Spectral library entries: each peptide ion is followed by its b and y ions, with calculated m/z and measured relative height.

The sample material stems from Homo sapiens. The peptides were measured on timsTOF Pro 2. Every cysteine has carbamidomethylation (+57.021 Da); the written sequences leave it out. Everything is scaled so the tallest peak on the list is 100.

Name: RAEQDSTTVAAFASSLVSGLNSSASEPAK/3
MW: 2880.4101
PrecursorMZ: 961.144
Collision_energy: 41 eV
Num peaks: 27
315.2027 46 y3
494.7383 42 b9^2
530.2569 62 b10^2
531.2773 12 y5
565.7755 26 b11^2
600.2736 40 b5
602.3144 43 y6
639.3097 71 b12^2
674.8282 100 b13^2
689.3464 13 y7
718.3442 31 b14^2
776.3785 42 y8
889.4010 36 b8
890.4214 19 y9
911.4525 42 b18^2
911.9627 42 y19^2
988.4694 25 b9
1003.5055 32 y10
1059.5065 35 b10
1060.5270 66 y11
1098.0631 28 y23^2
1130.5437 54 b11
1147.5590 22 y12
1219.5934 38 b25^2
1246.6273 25 y13
1277.6121 48 b12
1284.1146 32 b26^2

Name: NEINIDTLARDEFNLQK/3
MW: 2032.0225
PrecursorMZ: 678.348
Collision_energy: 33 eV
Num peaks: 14
244.0928 40 b2
357.1768 30 b3
388.2554 26 y3
560.7909 68 y9^2
584.3038 22 b5
667.8568 56 y11^2
725.3702 100 y12^2
778.4094 75 y6
781.9123 43 y13^2
800.3785 40 b7
838.9338 83 y14^2
895.4758 41 y15^2
959.9971 96 y16^2
1120.5746 32 y9

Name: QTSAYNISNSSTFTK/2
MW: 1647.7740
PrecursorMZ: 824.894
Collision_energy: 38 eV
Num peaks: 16
317.1456 60 b3
388.1827 84 b4
496.2766 90 y4
551.2460 69 b5
583.3086 60 y5
665.2889 64 b6
670.3406 59 y6
778.3730 44 b7
784.3835 62 y7
865.4050 28 b8
871.4156 100 y8
984.4996 73 y9
1066.4800 33 b10
1098.5426 55 y10
1261.6060 24 y11
1419.6750 25 y13

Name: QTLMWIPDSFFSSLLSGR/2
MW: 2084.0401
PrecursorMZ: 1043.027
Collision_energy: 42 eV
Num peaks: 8
343.1976 100 b3
545.3406 57 y5
773.4015 33 b6
866.4730 58 y8
870.4542 93 b7
1312.6532 39 y12
1425.7373 55 y13
1611.8165 13 y14

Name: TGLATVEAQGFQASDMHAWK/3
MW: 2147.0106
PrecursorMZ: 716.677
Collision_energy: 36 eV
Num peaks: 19
272.1605 54 b3
333.1921 48 y2
343.1976 6 b4
404.2292 100 y3
541.2881 35 y4
543.3137 31 b6
672.3286 38 y5
703.3195 40 y12^2
787.3556 54 y6
803.3594 35 y14^2
852.8936 50 y15^2
874.3876 18 y7
903.4174 42 y16^2
938.9360 81 y17^2
945.4247 31 y8
1073.4833 7 y9
1075.5419 32 b11
1220.5518 41 y10
1277.5731 36 y11

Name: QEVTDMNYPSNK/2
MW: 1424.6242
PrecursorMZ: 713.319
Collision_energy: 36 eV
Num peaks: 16
258.1085 93 b2
261.1557 33 y2
348.1877 18 y3
357.1768 65 b3
445.2405 79 y4
458.2245 68 b4
573.2515 32 b5
608.3038 59 y5
704.2920 44 b6
722.3468 100 y6
818.3349 37 b7
853.3873 33 y7
968.4142 36 y8
1069.4619 66 y9
1168.5303 61 y10
1297.5729 67 y11

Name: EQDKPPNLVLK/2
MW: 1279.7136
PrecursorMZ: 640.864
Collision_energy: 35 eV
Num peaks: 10
260.1969 42 y2
359.2653 67 y3
373.1354 100 b3
695.3359 57 b6
780.4978 27 y7
809.3788 81 b7
922.4629 49 b8
1021.5313 49 b9
1023.6197 35 y9
1134.6154 60 b10

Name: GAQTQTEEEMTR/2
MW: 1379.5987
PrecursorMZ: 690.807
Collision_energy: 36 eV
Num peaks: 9
358.1721 100 b4
407.2071 98 y3
536.2497 88 y4
665.2923 69 y5
794.3349 24 y6
895.3826 84 y7
1023.4412 75 y8
1124.4889 55 y9
1252.5474 31 y10

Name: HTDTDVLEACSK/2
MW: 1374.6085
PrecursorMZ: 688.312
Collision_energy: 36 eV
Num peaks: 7
394.1755 91 y3
570.2155 79 b5
669.2839 68 b6
707.3392 96 y6
782.3679 45 b7
1137.5093 100 y10
1238.5569 91 y11

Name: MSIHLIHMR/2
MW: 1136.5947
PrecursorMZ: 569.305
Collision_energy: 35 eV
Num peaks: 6
443.2184 67 y3
556.3024 100 y4
669.3865 93 y5
806.4454 67 y6
919.5295 54 y7
1006.5615 30 y8

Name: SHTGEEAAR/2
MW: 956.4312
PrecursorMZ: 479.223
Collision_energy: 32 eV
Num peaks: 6
225.0982 100 b2
317.1932 62 y3
383.1674 60 b4
446.2358 55 y4
632.2998 70 y6
641.2526 79 b6

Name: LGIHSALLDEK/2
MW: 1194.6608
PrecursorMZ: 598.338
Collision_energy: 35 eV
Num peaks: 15
276.1554 78 y2
391.1823 39 y3
421.2558 36 b4
504.2664 22 y4
508.2878 44 b5
579.3250 43 b6
617.3505 49 y5
688.3876 45 y6
692.4090 25 b7
775.4196 100 y7
805.4930 23 b8
912.4785 56 y8
920.5200 37 b9
1049.5626 18 b10
1082.5841 38 y10